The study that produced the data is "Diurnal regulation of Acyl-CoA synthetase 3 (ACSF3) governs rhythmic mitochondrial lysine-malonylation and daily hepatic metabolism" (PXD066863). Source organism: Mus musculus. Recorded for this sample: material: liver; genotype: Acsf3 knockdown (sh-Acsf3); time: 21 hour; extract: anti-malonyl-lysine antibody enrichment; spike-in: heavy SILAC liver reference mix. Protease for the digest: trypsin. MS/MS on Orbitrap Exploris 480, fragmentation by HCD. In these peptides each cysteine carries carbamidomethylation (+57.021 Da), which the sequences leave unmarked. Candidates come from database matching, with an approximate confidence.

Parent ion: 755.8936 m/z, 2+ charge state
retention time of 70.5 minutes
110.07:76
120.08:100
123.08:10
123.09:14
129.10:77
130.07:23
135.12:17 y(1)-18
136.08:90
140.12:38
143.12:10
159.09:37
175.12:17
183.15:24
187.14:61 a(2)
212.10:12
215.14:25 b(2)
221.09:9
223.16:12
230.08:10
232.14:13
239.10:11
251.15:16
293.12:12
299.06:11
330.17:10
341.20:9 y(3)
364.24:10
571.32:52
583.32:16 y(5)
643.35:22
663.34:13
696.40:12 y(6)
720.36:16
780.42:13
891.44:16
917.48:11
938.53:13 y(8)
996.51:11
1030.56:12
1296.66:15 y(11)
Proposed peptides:
  TLNDELEIIEGMK[Label:13C(6)], 75%